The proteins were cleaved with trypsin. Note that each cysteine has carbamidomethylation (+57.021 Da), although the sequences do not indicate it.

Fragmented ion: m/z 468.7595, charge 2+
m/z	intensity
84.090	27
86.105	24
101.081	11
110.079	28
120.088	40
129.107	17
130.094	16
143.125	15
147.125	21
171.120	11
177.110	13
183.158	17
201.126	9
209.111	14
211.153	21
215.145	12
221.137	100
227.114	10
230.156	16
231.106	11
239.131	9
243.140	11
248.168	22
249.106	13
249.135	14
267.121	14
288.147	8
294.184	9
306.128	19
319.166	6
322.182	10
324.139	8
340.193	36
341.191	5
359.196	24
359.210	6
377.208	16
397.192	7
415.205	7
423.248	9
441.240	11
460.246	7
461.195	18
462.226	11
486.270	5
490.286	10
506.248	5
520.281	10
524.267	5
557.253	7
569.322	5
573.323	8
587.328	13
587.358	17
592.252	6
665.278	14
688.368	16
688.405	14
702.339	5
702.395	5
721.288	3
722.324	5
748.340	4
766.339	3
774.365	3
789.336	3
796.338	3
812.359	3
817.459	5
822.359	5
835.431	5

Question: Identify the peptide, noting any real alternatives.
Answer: TFTPIETK, probability 0.99

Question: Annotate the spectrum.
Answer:
y1-H2O	129.107
a2	221.137
y2-H2O	230.156
b2-H2O	231.106
y2	248.168
b2	249.135
y5++	294.184
a3	322.182
internal PIE	340.193
internal PIE isotope	341.191
y3-H2O	359.196
y3	377.208
internal TPIE	441.240
precursor-NH3++	460.246
y4	490.286
y5-H2O	569.322
y5	587.328
y6	688.405
y7-H2O	817.459
y7	835.431

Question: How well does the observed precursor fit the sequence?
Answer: Taking 468.7555 as the calculated m/z, the error equals +8.6 ppm.

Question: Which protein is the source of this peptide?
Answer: Penicillin-binding protein (B0X56_01925, A0ABD6QYG1, Helicobacter pylori), residues 512 to 519; the same sequence is also encoded elsewhere (other genes: 12).